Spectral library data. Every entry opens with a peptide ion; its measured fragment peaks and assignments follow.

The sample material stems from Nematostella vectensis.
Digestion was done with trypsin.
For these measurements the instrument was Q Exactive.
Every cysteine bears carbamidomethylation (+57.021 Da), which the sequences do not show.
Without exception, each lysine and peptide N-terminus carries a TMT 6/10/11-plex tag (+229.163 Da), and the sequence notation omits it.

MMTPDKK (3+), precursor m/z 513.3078
(100.10,2.8%)
(101.07,2.1%)
(110.07,8.1%)
(136.07,2.6%)
(141.10,5.5%)
(156.08,2.8%)
(158.14,10.7%)
(169.10,4.8%)
(175.12,5.8%)
(176.16,13.6%)
(187.14,4.7%)
(188.16,9.7%)
(204.08,3.8%)
(230.17,72.3%) = intact tag
(248.18,13.8%)
(297.16,4.4%)
(317.19,2.2%)
(333.21,8.3%) = a1
(361.21,16.3%) = b1
(376.27,12.3%) = y1
(414.29,3.4%)
(416.26,4.3%)
(464.25,2.7%) = a2
(492.25,10.7%) = b2
(501.82,2.4%)
(515.33,6.1%)
(549.27,1.9%)
(565.30,2.3%) = a3
(575.41,7.0%)
(576.40,16.7%)
(593.30,12.5%) = b3
(643.39,8.8%)
(668.38,2.0%)
(681.38,2.1%)
(690.39,34.1%)
(714.42,6.3%)
(733.53,33.3%) = y2
(787.49,5.5%)
(788.48,12.8%)
(805.38,12.2%) = b5
(811.48,11.4%)
(868.50,2.3%)
(889.53,3.6%)
(945.61,23.5%) = y4
(961.58,2.3%)
(1005.51,2.6%)
(1020.57,4.9%)
(1046.66,8.6%) = y5
(1151.61,4.6%)
(1177.70,9.6%) = y6
(1179.61,2.1%)
(1180.64,5.6%)
(1204.63,2.1%)
(1205.62,4.9%)
(1221.65,9.1%)
(1223.65,23.0%)
(1290.73,2.3%)
(1308.74,9.5%)
(1336.75,6.8%)
(1362.75,8.6%)
(1380.77,100.0%)
(1381.89,1.9%)
(1473.92,9.0%)
(1493.87,8.3%)
Confidence in the match: 98%